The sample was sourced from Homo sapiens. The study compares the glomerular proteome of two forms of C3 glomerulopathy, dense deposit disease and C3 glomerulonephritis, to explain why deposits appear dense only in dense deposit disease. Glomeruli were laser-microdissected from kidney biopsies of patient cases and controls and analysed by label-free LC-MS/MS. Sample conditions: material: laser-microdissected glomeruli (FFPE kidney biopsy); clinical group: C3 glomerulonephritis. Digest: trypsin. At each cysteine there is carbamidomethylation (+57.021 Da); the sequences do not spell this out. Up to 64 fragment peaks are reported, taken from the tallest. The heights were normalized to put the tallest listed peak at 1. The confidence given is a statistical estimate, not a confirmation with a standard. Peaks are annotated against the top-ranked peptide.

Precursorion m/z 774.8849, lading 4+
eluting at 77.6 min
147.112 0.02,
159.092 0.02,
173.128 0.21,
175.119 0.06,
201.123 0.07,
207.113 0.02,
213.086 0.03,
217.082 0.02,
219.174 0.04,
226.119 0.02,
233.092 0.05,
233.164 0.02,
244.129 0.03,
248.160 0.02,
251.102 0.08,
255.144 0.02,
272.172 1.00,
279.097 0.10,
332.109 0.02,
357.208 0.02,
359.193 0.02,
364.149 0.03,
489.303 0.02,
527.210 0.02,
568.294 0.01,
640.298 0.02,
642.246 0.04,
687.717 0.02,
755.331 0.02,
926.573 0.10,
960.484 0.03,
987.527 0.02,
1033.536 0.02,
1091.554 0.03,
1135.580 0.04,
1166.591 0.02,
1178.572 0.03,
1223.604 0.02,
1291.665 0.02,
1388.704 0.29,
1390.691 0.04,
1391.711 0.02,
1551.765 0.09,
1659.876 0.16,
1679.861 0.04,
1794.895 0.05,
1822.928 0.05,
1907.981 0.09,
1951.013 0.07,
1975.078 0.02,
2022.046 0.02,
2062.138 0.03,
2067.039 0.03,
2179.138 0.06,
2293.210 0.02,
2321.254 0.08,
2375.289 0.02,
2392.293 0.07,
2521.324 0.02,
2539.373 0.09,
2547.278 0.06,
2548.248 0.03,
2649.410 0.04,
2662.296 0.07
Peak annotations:
- y1, 175.119
- y2, 272.172
- y14, 1659.876
- y15, 1822.928
- y16, 1951.013
- y17++, 1033.536
- y18, 2179.138
- b2, 279.097
- b5, 642.246
- y2-NH3, 255.144
- a2, 251.102
- PD internal, 213.086
- DT internal, 217.082
- DK internal, 244.129
- DTD internal, 332.109
- TDF internal, 364.149
- TDFY internal, 527.210
Top candidate: YDTDFYILDKYPLAVRPFYTMPDPR [90%]
Precursor error: +0.1 ppm
Intensity explained: 46%
Protein: Aspartate--tRNA ligase, cytoplasmic (DARS1, P14868)
Residues: 384-408
Organism: Homo sapiens
Measured neutral mass: 3095.510 Da